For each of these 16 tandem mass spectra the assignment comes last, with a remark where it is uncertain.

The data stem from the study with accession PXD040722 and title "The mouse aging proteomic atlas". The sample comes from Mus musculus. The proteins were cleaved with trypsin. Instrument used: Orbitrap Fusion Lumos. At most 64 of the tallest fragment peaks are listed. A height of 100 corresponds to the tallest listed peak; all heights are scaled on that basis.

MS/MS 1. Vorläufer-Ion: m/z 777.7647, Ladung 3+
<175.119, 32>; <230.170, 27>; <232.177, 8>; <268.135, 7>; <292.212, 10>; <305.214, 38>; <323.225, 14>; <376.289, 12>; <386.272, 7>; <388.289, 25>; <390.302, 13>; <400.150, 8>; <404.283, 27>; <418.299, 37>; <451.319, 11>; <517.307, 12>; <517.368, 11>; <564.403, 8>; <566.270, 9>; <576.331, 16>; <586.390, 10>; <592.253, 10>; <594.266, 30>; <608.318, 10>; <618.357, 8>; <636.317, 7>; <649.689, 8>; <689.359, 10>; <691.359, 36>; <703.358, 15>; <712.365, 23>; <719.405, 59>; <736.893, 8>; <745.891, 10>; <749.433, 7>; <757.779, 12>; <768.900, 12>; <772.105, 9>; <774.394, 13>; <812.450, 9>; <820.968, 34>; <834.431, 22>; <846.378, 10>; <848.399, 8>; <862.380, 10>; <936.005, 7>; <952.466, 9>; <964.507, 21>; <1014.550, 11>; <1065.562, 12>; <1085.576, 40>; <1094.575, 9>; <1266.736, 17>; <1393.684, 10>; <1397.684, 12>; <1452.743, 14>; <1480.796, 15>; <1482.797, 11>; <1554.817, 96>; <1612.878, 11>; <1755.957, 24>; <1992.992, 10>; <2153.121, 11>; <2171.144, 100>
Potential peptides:
- [TMTpro]-VGDDAW[Trp->Kynurenin]IK[TMTpro]DTTGTALR (confidence 90%)
Monoisotopic mass: 2330.2727 Da
Fragment ions: 175.119 (y1) | 517.307 (y5) | 618.357 (y6) | 719.405 (y7) | 834.431 (y8) | 1266.736 (y9) | 820.968 (y12(2+)) | 1755.957 (y13) | 964.507 (y15(2+)) | 404.283 (b1) | 576.331 (b3) | 691.359 (b4) | 952.466 (b6) | 1065.562 (b7) | 749.433 (b8(2+)) | 1612.878 (b9) | 812.450 (y12-NH3(2+)) | 376.289 (a1) | 305.214 (cleaved tag)

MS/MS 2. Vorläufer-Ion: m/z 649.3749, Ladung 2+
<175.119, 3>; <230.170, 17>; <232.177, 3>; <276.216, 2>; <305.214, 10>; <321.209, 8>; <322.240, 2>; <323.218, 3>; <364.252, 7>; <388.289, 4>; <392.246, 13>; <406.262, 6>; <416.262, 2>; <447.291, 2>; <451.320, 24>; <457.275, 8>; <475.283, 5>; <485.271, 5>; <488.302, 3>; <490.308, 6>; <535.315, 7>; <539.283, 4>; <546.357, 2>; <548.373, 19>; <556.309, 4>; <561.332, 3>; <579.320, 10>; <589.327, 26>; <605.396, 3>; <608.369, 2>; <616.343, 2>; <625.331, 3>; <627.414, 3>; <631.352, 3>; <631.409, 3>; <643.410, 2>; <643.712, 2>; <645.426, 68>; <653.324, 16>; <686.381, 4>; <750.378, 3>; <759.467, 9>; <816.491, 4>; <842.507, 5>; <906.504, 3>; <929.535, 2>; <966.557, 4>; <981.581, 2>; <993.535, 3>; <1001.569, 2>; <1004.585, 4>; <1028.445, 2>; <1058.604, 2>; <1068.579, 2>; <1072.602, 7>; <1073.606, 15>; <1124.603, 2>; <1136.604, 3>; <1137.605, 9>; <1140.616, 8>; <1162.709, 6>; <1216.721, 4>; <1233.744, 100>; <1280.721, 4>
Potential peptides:
- [TMTpro]-M[Dioxidation]AGGPPK[TMTpro] (confidence 90%)
Monoisotopic mass: 1296.7357 Da
Fragment ions: 451.320 (y1) | 548.373 (y2) | 645.426 (y3) | 759.467 (y5) | 539.283 (b2) | 653.324 (b4) | 750.378 (b5) | 627.414 (y3-H2O) | 625.331 (a4) | 305.214 (cleaved tag)

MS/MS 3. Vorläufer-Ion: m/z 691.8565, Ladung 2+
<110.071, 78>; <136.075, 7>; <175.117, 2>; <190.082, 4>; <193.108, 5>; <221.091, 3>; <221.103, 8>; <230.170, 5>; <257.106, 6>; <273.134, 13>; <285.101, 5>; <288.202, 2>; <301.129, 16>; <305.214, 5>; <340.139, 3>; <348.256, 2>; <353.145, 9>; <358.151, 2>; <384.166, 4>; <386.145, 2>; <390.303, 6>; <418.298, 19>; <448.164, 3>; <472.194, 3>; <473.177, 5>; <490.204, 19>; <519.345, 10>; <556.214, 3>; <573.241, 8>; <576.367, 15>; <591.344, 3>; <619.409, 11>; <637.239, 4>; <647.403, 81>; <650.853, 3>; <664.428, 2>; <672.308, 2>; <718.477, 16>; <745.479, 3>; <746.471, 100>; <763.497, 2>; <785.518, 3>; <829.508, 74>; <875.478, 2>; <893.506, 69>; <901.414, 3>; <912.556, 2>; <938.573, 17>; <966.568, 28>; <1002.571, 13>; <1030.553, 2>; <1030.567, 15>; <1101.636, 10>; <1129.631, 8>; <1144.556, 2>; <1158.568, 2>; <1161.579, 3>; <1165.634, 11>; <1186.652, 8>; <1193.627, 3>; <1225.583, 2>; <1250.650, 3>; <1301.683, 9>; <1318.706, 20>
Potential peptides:
- [TMTpro]-LTGAVM[Oxidation]HYGN (confidence 99%)
Monoisotopic mass: 1381.6985 Da
Fragment ions: 190.082 (y2) | 353.145 (y3) | 490.204 (y4) | 637.239 (y5) | 418.298 (b1) | 519.345 (b2) | 576.367 (b3) | 647.403 (b4) | 746.471 (b5) | 893.506 (b6) | 1030.567 (b7) | 1193.627 (b8) | 1250.650 (b9) | 472.194 (y4-H2O) | 473.177 (y4-NH3) | 573.241 (y5-CH4SO) | 672.308 (y6-CH4SO) | 901.414 (y9-CH4SO) | 829.508 (b6-CH4SO) | 966.568 (b7-CH4SO) | 1129.631 (b8-CH4SO) | 1186.652 (b9-CH4SO) | 390.303 (a1) | 619.409 (a4) | 718.477 (a5) | 1002.571 (a7) | 1165.634 (a8) | 221.091 (internal-YG) | 257.106 (internal-M[Oxidation]H-CO) | 273.134 (internal-HY-CO) | 285.101 (internal-M[Oxidation]H) | 301.129 (internal-HY) | 358.151 (internal-HYG) | 384.166 (internal-VM[Oxidation]H) | 448.164 (internal-M[Oxidation]HY) | 110.071 (immonium H) | 136.075 (immonium Y) | 305.214 (cleaved tag)

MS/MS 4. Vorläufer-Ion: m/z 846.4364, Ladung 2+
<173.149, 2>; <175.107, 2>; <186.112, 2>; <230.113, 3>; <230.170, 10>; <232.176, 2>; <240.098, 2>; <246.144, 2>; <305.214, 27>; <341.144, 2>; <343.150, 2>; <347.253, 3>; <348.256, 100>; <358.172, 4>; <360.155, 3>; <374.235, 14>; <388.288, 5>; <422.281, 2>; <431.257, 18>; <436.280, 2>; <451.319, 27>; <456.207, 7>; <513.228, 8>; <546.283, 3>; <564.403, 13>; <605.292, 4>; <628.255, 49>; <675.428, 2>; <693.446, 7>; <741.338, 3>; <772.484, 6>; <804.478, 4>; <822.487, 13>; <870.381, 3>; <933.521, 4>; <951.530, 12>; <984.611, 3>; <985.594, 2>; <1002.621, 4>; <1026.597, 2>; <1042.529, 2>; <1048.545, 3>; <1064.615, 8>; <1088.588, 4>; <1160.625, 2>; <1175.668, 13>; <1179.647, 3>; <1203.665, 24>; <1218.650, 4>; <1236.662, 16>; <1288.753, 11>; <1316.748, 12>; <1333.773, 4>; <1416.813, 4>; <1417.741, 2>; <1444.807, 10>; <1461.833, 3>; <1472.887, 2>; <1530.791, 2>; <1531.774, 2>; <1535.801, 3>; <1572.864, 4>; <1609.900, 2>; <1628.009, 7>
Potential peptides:
- [+304.2071]-C[+47.9847]GDLEEELK[+304.2071] (confidence 40%)
Fragment ions: 451.319 (y1) | 564.403 (y2) | 693.446 (y3) | 822.487 (y4) | 951.530 (y5) | 1064.615 (y6) | 1179.647 (y7) | 1236.662 (y8) | 456.207 (b1) | 513.228 (b2) | 628.255 (b3) | 741.338 (b4) | 870.381 (b5) | 804.478 (y4-H2O) | 933.521 (y5-H2O) | 1218.650 (y8-H2O) | 305.214 (cleaved tag)

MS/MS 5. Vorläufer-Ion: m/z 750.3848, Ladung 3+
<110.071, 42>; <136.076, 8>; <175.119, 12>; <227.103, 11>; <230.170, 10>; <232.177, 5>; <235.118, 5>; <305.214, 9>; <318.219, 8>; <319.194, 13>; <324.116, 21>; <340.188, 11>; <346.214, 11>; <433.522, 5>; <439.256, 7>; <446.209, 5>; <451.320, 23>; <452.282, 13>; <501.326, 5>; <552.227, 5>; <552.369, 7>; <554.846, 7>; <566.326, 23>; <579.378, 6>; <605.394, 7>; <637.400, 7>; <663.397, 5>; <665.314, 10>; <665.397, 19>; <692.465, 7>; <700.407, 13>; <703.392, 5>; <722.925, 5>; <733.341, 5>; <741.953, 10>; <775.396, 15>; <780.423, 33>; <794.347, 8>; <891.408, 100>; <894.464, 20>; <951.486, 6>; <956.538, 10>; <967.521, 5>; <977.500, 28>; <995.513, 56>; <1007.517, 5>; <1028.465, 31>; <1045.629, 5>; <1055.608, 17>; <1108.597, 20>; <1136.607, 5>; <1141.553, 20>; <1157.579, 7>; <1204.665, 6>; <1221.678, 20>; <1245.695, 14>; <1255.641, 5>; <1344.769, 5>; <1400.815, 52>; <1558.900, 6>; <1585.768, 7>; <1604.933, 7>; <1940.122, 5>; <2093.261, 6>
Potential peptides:
- [+304.2071]-FNVN[+0.9840]NTILHPEIVEC[+45.9877]R (confidence 90%)
Fragment ions: 175.119 (y1) | 324.116 (y2) | 552.227 (y4) | 665.314 (y5) | 794.347 (y6) | 891.408 (y7) | 446.209 (y7(2+)) | 1028.465 (y8) | 1141.553 (y9) | 452.282 (b1) | 566.326 (b2) | 665.397 (b3) | 780.423 (b4) | 894.464 (b5) | 995.513 (b6) | 1108.597 (b7) | 1221.678 (b8) | 977.500 (b6-H2O) | 1204.665 (b8-NH3) | 637.400 (a3) | 967.521 (a6) | 227.103 (internal-PE) | 235.118 (internal-HP) | 340.188 (internal-PEI) | 439.256 (internal-PEIV) | 110.071 (immonium H) | 305.214 (cleaved tag)

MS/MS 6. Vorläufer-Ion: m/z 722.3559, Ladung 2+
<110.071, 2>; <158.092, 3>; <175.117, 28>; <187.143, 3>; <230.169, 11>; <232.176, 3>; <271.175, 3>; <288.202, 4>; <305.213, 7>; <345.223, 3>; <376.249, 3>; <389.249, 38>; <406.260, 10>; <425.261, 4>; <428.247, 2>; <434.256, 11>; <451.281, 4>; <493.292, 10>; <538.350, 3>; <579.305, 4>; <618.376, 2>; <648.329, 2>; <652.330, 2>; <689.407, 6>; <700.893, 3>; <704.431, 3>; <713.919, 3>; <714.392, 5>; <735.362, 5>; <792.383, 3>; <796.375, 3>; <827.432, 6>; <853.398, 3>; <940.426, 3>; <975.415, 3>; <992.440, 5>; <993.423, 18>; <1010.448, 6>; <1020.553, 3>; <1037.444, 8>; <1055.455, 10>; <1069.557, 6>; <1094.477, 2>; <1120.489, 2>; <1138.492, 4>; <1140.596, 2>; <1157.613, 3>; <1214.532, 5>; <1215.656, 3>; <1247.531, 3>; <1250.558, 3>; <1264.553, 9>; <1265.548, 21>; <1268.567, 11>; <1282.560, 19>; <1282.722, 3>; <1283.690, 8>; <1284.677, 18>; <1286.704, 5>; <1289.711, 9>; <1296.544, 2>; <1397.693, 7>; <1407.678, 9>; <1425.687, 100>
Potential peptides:
- [TMTpro]-EW[Dioxidation]GSGSDTLR (confidence 90%)
Monoisotopic mass: 1442.6962 Da
Fragment ions: 175.117 (y1) | 288.202 (y2) | 389.249 (y3) | 648.329 (y6) | 735.362 (y7) | 792.383 (y8) | 1010.448 (y9) | 434.256 (b1) | 652.330 (b2) | 796.375 (b4) | 853.398 (b5) | 940.426 (b6) | 1055.455 (b7) | 158.092 (y1-NH3) | 271.175 (y2-NH3) | 992.440 (y9-H2O) | 993.423 (y9-NH3) | 1037.444 (b7-H2O) | 1138.492 (b8-H2O) | 406.260 (a1) | 305.213 (cleaved tag)

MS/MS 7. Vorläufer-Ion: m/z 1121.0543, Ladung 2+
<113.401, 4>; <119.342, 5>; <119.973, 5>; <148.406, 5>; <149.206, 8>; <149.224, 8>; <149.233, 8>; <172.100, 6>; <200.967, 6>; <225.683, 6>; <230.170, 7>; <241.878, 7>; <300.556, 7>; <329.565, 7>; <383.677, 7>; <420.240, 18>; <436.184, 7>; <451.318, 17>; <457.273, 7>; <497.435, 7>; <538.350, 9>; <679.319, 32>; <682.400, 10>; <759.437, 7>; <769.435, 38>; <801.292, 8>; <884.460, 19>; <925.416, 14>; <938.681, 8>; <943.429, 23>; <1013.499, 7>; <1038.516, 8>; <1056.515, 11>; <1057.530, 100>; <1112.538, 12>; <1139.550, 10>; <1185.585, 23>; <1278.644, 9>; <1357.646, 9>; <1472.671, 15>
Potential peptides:
- [TMTpro]-DSGDYTITAEN[Deamidated]SSGSK[TMTpro] (confidence 99%)
Monoisotopic mass: 2240.0941 Da
Fragment ions: 451.318 (y1) | 538.350 (y2) | 682.400 (y4) | 769.435 (y5) | 884.460 (y6) | 1013.499 (y7) | 1185.585 (y9) | 420.240 (b1) | 679.319 (b4) | 943.429 (b6) | 1056.515 (b7) | 1357.646 (b10) | 1472.671 (b11) | 925.416 (b6-H2O) | 1139.550 (b8-H2O) | 1112.538 (parent-NH3(2+))

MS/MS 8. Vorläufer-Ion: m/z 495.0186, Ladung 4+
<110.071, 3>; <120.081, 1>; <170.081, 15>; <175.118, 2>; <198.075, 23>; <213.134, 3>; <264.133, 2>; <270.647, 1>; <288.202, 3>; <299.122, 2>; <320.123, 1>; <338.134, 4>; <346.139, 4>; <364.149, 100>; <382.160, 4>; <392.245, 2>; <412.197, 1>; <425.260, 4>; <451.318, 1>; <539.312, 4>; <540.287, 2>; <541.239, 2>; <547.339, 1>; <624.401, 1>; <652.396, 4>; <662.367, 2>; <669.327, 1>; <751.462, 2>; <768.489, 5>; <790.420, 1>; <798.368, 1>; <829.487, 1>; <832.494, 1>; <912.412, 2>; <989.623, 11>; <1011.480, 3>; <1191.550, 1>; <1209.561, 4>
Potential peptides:
- [TMTpro]-TFLVWINEEDHLR via the M+1 peak (confidence 90%)
Monoisotopic mass: 1975.0488 Da
Fragment ions: 175.118 (y1) | 288.202 (y2) | 425.260 (y3) | 213.134 (y3(2+)) | 540.287 (y4) | 270.647 (y4(2+)) | 669.327 (y5) | 798.368 (y6) | 912.412 (y7) | 110.071 (immonium H) | 120.081 (immonium F)

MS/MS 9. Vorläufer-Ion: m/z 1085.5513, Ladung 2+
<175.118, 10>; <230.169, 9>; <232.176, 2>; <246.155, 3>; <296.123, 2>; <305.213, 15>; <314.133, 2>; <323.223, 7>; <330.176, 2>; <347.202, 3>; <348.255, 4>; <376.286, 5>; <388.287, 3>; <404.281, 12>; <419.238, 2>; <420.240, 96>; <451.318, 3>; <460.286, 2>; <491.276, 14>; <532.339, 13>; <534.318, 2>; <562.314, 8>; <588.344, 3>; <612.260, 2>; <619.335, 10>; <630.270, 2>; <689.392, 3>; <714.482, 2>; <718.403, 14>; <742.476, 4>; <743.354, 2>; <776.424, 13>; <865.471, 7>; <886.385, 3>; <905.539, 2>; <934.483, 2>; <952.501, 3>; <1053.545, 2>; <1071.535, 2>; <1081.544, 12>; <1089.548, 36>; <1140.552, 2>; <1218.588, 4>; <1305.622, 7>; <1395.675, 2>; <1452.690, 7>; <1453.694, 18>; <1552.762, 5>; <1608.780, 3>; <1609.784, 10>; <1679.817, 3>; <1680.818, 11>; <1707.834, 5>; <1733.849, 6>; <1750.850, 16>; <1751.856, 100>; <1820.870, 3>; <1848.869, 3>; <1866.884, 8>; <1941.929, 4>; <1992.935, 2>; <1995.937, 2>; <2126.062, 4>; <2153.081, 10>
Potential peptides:
- [TMTpro]-N[Deamidated]AAGVFSEPSESTGAITAR (confidence 99%)
Monoisotopic mass: 2169.0874 Da
Fragment ions: 175.118 (y1) | 246.155 (y2) | 347.202 (y3) | 460.286 (y4) | 588.344 (y6) | 689.392 (y7) | 776.424 (y8) | 1089.548 (y11) | 1218.588 (y12) | 1305.622 (y13) | 1452.690 (y14) | 1608.780 (y16) | 1679.817 (y17) | 1750.850 (y18) | 420.240 (b1) | 491.276 (b2) | 562.314 (b3) | 619.335 (b4) | 718.403 (b5) | 865.471 (b6) | 952.501 (b7) | 1081.544 (b8) | 330.176 (y3-NH3) | 1071.535 (y11-H2O) | 934.483 (b7-H2O) | 534.318 (a3) | 1053.545 (a8) | 296.123 (internal-SEP-H2O) | 314.133 (internal-SEP) | 305.213 (cleaved tag)

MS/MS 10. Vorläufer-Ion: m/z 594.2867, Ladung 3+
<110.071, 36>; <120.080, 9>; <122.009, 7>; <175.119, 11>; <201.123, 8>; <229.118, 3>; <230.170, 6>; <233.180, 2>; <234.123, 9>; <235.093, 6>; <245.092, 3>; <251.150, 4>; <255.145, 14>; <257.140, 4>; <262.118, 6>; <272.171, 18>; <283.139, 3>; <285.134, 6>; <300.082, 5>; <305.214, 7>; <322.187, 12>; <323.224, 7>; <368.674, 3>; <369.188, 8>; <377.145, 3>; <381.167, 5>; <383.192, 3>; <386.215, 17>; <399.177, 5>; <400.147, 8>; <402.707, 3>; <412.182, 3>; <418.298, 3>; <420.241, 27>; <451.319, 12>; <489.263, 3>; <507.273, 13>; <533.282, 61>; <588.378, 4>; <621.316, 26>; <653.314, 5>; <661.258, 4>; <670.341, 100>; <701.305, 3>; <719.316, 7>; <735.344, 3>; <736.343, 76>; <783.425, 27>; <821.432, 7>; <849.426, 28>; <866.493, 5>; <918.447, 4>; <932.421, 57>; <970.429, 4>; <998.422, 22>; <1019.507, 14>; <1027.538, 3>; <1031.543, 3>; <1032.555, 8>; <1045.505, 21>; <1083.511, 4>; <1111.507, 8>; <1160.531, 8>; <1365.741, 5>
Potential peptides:
- [+304.2071]-DSNN[+0.9840]LC[+45.9877]LHFNPR (confidence 90%)
Fragment ions: 175.119 (y1) | 272.171 (y2) | 386.215 (y3) | 533.282 (y4) | 670.341 (y5) | 783.425 (y6) | 932.421 (y7) | 1045.505 (y8) | 1160.531 (y9) | 420.241 (b1) | 507.273 (b2) | 621.316 (b3) | 736.343 (b4) | 849.426 (b5) | 998.422 (b6) | 1111.507 (b7) | 255.145 (y2-NH3) | 369.188 (y3-NH3) | 653.314 (y5-NH3) | 489.263 (b2-H2O) | 719.316 (b4-NH3) | 821.432 (a5) | 970.429 (a6) | 1083.511 (a7) | 201.123 (internal-N[+0.9840]L-CO) | 229.118 (internal-N[+0.9840]L) | 234.123 (internal-FN-CO) | 251.150 (internal-LH) | 257.140 (internal-HF-CO) | 262.118 (internal-FN) | 285.134 (internal-HF) | 399.177 (internal-HFN) | 400.147 (internal-C[+45.9877]LH) | 110.071 (immonium H) | 120.080 (immonium F) | 305.214 (cleaved tag)

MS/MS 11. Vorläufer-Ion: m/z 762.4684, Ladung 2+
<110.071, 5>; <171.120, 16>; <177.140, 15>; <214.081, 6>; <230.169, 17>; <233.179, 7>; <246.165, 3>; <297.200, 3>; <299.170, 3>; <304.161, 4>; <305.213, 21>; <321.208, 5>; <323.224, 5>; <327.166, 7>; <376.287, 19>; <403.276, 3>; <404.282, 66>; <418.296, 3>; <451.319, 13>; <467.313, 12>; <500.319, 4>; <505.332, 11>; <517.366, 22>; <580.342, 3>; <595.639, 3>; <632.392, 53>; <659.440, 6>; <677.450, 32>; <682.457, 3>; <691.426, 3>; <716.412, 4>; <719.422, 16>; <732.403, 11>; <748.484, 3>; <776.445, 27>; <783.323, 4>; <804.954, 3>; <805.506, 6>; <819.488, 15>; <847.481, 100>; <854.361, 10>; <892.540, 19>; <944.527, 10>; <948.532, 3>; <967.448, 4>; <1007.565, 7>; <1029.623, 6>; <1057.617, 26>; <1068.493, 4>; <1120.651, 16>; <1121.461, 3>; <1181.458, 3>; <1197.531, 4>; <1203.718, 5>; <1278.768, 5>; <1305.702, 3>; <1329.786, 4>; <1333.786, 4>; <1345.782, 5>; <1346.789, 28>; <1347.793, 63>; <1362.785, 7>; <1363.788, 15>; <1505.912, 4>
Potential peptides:
- [TMTpro]-VLDSGAP[Oxidation]IK[TMTpro] (confidence 70%)
Fragment ions: 451.319 (y1) | 677.450 (y3) | 748.484 (y4) | 805.506 (y5) | 892.540 (y6) | 1007.565 (y7) | 1120.651 (y8) | 404.282 (b1) | 517.366 (b2) | 632.392 (b3) | 719.422 (b4) | 776.445 (b5) | 847.481 (b6) | 659.440 (y3-H2O) | 376.287 (a1) | 691.426 (a4) | 819.488 (a6) | 305.213 (cleaved tag)

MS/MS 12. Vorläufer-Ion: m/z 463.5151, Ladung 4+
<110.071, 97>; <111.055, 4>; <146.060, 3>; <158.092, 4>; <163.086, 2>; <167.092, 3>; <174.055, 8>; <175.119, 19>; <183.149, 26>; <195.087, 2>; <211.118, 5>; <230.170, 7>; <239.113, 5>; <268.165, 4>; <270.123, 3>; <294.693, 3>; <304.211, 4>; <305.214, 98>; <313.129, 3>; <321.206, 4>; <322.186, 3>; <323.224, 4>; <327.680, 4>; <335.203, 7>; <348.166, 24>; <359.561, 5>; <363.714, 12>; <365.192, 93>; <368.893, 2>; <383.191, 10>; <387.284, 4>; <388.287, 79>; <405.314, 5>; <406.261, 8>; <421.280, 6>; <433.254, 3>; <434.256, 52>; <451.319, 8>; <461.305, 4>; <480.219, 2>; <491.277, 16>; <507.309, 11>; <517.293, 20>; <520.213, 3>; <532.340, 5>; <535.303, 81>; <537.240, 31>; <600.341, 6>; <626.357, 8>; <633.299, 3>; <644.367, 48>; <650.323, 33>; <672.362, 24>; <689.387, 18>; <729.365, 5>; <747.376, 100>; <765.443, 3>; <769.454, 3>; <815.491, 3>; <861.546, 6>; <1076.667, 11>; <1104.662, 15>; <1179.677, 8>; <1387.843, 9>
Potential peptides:
- [TMTpro]-ETHK[TMTpro]PLGDW[Trp->Kynurenin]R (confidence 90%)
Monoisotopic mass: 1850.0296 Da
Fragment ions: 175.119 (y1) | 365.192 (y2) | 480.219 (y3) | 537.240 (y4) | 650.323 (y5) | 747.376 (y6) | 1179.677 (y7) | 434.256 (b1) | 535.303 (b2) | 672.362 (b3) | 1104.662 (b4) | 368.893 (b4(3+)) | 158.092 (y1-NH3) | 348.166 (y2-NH3) | 520.213 (y4-NH3) | 633.299 (y5-NH3) | 729.365 (y6-H2O) | 517.293 (b2-H2O) | 327.680 (b3-H2O(2+)) | 406.261 (a1) | 507.309 (a2) | 644.367 (a3) | 1076.667 (a4) | 211.118 (internal-TH-CO) | 239.113 (internal-TH) | 268.165 (internal-PLG) | 383.191 (internal-PLGD) | 110.071 (immonium H) | 305.214 (cleaved tag)

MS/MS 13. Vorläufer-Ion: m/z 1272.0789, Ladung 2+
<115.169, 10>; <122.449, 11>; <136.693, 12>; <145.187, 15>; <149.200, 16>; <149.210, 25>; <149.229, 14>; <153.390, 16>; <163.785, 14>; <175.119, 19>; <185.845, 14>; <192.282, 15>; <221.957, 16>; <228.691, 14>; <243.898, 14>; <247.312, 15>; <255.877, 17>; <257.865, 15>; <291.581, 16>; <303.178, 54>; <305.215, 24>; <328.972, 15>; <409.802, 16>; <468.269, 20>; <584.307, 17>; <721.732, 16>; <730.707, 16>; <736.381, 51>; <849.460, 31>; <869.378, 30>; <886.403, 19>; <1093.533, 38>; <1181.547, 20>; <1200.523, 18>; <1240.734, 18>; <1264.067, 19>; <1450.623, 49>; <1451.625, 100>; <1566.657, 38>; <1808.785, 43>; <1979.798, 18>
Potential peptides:
- [TMTpro]-TTNDLEDSYGQEW[Trp->Kynurenin]TYEQR (confidence 35%)
Fragment ions: 175.119 (y1) | 303.178 (y2) | 886.403 (y6) | 1200.523 (y9) | 1450.623 (y11) | 736.381 (b4) | 849.460 (b5) | 1093.533 (b7) | 869.378 (y6-NH3) | 305.215 (cleaved tag)

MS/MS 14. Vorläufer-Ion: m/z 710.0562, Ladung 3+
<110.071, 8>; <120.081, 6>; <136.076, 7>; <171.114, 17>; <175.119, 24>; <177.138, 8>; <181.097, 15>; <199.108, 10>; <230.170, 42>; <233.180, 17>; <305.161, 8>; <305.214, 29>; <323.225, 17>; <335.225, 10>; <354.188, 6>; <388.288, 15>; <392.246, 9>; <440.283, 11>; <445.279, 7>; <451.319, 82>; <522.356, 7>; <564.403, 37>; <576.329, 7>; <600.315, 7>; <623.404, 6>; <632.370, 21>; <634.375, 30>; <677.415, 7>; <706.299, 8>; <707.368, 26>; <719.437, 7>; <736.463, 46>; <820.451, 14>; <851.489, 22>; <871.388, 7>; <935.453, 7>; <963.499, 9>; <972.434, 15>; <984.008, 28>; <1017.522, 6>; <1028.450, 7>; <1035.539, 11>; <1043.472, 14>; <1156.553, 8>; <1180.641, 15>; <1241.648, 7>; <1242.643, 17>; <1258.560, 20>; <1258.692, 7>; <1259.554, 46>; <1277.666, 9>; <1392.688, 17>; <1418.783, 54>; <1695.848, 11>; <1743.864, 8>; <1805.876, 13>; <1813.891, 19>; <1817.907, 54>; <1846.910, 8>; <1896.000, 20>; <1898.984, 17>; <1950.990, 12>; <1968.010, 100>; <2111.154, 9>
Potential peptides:
- [TMTpro]-Q[Ammonia-loss]QYLQSIEDREK[TMTpro] (confidence 35%)
- [TMTpro]-QQ[Ammonia-loss]YLQSIEDREK[TMTpro] (confidence 35%)
Fragment ions for the leading candidate: 451.319 (y1) | 736.463 (y3) | 851.489 (y4) | 1180.641 (y7) | 707.368 (b3) | 820.451 (b4) | 1035.539 (b6) | 1277.666 (b8) | 1392.688 (b9) | 719.437 (y3-NH3) | 963.499 (y5-NH3) | 1017.522 (b6-H2O) | 136.076 (immonium Y) | 305.214 (cleaved tag)

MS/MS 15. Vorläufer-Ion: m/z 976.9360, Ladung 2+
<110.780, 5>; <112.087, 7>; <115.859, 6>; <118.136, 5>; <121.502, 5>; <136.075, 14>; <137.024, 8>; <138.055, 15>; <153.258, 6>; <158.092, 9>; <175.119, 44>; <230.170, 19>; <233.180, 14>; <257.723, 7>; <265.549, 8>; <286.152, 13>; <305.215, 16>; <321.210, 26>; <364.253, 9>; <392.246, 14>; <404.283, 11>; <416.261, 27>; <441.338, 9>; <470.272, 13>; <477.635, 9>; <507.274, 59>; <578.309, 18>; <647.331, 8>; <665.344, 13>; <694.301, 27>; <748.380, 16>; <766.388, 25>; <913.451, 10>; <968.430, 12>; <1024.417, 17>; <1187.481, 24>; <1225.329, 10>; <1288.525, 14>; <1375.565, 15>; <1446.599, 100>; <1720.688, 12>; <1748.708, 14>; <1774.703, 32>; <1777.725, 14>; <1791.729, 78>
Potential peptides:
- [+304.2071]-SDASTYSNEC[+45.9877]ELQR (confidence 90%)
Fragment ions: 175.119 (y1) | 416.261 (y3) | 694.301 (y5) | 1024.417 (y8) | 1187.481 (y9) | 1288.525 (y10) | 1375.565 (y11) | 1446.599 (y12) | 392.246 (b1) | 507.274 (b2) | 578.309 (b3) | 665.344 (b4) | 766.388 (b5) | 158.092 (y1-NH3) | 286.152 (y2-NH3) | 647.331 (b4-H2O) | 748.380 (b5-H2O) | 364.253 (a1) | 968.430 (parent-NH3(2+)) | 112.087 (immonium R-NH3) | 136.075 (immonium Y) | 305.215 (cleaved tag)

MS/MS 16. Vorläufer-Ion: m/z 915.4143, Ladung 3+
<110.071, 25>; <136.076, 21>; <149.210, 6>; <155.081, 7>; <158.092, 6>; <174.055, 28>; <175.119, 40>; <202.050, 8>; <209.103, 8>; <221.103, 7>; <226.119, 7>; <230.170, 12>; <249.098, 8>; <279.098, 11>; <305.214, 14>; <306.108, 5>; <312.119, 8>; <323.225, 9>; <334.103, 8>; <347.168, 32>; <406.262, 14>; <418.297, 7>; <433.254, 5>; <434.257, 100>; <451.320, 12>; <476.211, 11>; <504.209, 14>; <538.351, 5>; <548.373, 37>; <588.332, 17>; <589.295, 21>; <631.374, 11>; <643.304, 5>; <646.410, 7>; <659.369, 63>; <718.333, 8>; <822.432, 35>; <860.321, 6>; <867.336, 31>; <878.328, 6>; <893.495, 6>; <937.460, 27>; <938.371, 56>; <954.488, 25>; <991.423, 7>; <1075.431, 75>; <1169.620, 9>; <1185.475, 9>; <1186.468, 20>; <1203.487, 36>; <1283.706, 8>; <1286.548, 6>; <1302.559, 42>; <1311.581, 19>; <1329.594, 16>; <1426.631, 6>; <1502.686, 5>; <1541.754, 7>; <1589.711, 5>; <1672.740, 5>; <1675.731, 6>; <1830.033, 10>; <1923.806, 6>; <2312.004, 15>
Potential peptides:
- [+304.2071]-EPGAYDW[+31.9898]SSIVQHAC[+45.9877]ELEGDR (confidence 40%)
Fragment ions: 175.119 (y1) | 347.168 (y3) | 476.211 (y4) | 589.295 (y5) | 718.333 (y6) | 867.336 (y7) | 938.371 (y8) | 1075.431 (y9) | 1203.487 (y10) | 1302.559 (y11) | 1502.686 (y13) | 1589.711 (y14) | 434.257 (b1) | 588.332 (b3) | 659.369 (b4) | 822.432 (b5) | 937.460 (b6) | 1329.594 (b9) | 1541.754 (b11) | 158.092 (y1-NH3) | 1185.475 (y10-H2O) | 1186.468 (y10-NH3) | 1311.581 (b9-H2O) | 406.262 (a1) | 631.374 (a4) | 155.081 (internal-PG) | 209.103 (internal-HA) | 226.119 (internal-PGA) | 279.098 (internal-YD) | 306.108 (internal-W[+31.9898]S) | 334.103 (internal-DW[+31.9898]) | 504.209 (internal-PGAYD) | 110.071 (immonium H) | 136.076 (immonium Y) | 305.214 (cleaved tag)